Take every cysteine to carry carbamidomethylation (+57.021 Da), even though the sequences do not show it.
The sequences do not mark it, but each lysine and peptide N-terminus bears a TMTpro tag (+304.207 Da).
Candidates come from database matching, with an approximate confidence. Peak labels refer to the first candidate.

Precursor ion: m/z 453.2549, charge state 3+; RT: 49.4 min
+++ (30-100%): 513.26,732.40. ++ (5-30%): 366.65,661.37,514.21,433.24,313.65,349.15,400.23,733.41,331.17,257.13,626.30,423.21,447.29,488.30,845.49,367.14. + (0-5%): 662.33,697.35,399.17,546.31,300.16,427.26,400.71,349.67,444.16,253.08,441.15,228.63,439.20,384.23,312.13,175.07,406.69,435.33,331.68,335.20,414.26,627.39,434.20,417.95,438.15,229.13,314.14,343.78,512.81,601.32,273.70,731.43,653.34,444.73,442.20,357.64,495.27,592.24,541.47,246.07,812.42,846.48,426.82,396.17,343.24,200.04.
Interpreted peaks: 513.26 y5 | 732.40 b4 | 366.65 b4++ | 661.37 b3 | 514.21 y5 isotope | 433.24 b1 | 313.65 y6++ | 349.15 y7++ | 733.41 b4 isotope | 331.17 b3++ | 257.13 y5++ | 626.30 y6 | 423.21 b5++ | 447.29 precursor-H2O+++ | 845.49 b5 | 662.33 b3 isotope | 697.35 y7 | 399.17 y3 | 546.31 b2 | 228.63 y4++ | 439.20 y4-NH3 | 312.13 y2 | 175.07 y1 | 406.69 y8++ | 627.39 y6 isotope | 434.20 b1 isotope | 438.15 y4-H2O | 812.42 y8 | 846.48 b5 isotope
Proposed sequence: QLDALGGSHR
Assignment confidence: 99%
PTMs: only the fixed ones | Formula: C51[13C]7H97N17[15N]2O18 | Intensity explained: 78% | Backbone bonds with an ion: 9 of 9 | Species: Streptomyces formicae | Residues the ladder does not order: none

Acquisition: The sample was prepared from Streptomyces formicae. Sample conditions: material: whole-cell biomass; medium: SFM agar; time: 5 days growth. enzyme=trypsin. Instrument: Orbitrap Eclipse (fragmentation by CID). The fragment scans are low resolution (about ±0.5 m/z).